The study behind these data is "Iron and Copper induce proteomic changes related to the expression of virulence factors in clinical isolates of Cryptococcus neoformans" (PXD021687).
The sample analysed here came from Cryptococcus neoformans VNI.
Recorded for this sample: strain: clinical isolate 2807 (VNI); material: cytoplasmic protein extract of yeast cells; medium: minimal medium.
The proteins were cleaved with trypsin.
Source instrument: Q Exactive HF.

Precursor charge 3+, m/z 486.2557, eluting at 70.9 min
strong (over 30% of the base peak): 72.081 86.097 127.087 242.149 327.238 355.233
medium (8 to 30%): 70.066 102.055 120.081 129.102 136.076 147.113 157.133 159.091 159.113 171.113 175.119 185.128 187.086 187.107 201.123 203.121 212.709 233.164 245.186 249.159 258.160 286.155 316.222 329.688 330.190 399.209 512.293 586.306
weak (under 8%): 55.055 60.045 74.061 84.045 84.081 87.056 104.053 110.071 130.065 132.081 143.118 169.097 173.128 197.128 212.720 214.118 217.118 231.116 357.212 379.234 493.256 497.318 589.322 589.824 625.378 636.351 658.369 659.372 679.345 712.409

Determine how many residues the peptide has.
Its length is 13 residues.

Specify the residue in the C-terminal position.
R (arginine).

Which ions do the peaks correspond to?
175.119 y(1) +R, 399.209 y(3) +SH, 512.293 y(4) +I, 625.378 y(5) +I, 712.409 y(6) +S, 493.256 y(9)++ +DSA, 586.306 y(11)++ +SV, 679.345 y(12)++ +W, 286.155 b(2) +VW, 258.160 a(2), 60.045 imm(S), 72.081 imm(V), 86.097 imm(L/I), 110.071 imm(H), 159.091 imm(W)

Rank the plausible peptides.
VWSVDSASIISHR
Confidence: high

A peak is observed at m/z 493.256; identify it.
The peak at m/z 493.256 is assigned to y(9)++, which represents the last 9 residues (DSASIISHR), charge 2+.

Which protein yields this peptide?
Nuclear mRNA splicing protein (CNAG_00073, J9VKI6), residues 545 to 557.

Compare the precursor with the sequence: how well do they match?
Using the theoretical m/z of 486.2563, one obtains an error of -1.2 ppm.

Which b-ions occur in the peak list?
b2.